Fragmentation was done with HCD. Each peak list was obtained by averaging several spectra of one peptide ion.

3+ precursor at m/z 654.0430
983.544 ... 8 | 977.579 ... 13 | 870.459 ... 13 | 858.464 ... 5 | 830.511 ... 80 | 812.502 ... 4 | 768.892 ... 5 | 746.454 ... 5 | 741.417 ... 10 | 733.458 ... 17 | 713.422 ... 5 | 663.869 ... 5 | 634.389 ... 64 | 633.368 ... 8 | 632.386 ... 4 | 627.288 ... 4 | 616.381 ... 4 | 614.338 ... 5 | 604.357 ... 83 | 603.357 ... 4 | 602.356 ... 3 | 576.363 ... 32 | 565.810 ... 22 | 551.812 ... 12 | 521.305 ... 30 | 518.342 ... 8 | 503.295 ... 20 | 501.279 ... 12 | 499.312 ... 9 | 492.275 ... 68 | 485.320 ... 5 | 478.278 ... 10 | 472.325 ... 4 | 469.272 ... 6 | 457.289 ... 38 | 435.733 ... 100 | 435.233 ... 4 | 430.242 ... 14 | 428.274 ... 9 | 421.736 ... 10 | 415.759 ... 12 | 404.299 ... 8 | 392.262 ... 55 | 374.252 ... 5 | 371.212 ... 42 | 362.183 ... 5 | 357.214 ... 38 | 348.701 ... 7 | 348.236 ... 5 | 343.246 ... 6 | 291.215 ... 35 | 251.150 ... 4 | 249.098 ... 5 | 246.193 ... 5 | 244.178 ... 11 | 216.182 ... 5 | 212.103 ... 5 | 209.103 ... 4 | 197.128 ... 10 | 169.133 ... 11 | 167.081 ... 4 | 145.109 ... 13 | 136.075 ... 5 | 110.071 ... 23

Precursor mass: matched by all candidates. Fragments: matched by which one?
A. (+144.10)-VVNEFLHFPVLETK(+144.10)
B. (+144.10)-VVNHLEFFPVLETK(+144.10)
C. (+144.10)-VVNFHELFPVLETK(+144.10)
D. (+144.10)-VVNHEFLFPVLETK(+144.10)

(+144.10)-VVNFHELFPVLETK(+144.10), choice C. Matched b and y fragment ions: 16 for A, 16 for B, 21 for C and 18 for D.

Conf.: 99%
Fragment assignments: H immonium 110.071; intact tag 145.109; int PV-CO 169.133; int PV 197.128; a1 216.182; b1 244.178; y1 291.215; b2 343.246; b5++ 371.212; y2-H2O 374.252; y2 392.262; y6++ 415.759; b6++ 435.733; b3 457.289; b7++ 492.275; y3-H2O 503.295; y3 521.305; b8++ 565.810; a4 576.363; b4 604.357; b9++ 614.338; y4-H2O 616.381; y4 634.389; b10++ 663.869; a5 713.422; y5 733.458; b5 741.417; y6-H2O 812.502; y6 830.511; b6 870.459; y7 977.579; b7 983.544